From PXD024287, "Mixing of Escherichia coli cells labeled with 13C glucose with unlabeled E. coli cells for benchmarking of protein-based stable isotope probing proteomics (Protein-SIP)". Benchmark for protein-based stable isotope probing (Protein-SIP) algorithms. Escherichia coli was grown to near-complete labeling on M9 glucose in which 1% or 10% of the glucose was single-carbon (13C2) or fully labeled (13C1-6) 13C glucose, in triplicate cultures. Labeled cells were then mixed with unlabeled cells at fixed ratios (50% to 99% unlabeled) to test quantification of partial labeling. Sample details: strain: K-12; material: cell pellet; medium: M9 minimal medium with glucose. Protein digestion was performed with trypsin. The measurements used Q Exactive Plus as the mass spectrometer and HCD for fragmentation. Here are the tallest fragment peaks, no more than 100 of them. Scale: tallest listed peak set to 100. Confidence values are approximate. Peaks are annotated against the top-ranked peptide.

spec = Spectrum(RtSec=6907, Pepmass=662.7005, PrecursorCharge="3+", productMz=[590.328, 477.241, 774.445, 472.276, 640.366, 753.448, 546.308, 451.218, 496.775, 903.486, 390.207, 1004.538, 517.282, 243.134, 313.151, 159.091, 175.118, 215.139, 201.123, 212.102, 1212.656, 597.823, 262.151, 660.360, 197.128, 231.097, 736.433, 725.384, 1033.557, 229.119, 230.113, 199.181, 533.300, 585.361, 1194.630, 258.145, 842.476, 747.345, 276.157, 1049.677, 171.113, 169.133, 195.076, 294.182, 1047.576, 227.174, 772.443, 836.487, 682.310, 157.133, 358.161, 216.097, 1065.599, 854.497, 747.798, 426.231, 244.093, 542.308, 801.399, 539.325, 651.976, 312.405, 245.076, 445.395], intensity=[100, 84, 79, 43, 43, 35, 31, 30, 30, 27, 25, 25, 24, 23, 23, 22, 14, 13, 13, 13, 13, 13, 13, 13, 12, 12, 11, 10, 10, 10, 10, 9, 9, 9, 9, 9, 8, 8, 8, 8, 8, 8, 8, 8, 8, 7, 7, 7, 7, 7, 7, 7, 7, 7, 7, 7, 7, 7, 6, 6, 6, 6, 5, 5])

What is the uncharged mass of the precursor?
1985.080 Da = 3 × (m/z − 1.00728).

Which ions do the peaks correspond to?
m/z 175.118: y(1)
m/z 262.151: y(2)
m/z 390.207: y(3)
m/z 477.241: y(4)
m/z 590.328: y(5)
m/z 774.445: y(7)
m/z 903.486: y(8)
m/z 1004.538: y(9)
m/z 640.366: b(6)
m/z 753.448: b(7)
m/z 854.497: b(8)
m/z 1212.656: b(11)
m/z 294.182: b(3)-18
m/z 836.487: b(8)-18
m/z 1065.599: b(10)-18
m/z 1194.630: b(11)-18
m/z 171.113: a(2)
m/z 197.128: internal IT-18
m/z 199.181: internal LI-28
m/z 201.123: internal LS
m/z 212.102: internal TQ-18
m/z 215.139: internal IT
m/z 216.097: internal TN
m/z 227.174: internal LI
m/z 230.113: internal TQ
m/z 231.097: internal TE
m/z 243.134: internal EI
m/z 426.231: internal PITN

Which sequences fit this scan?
{"TPITNLITQTEIALSQSR": "98%"}

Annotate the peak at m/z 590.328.
The ion y(5) accounts for m/z 590.328: the last 5 residues (LSQSR), charge 1+.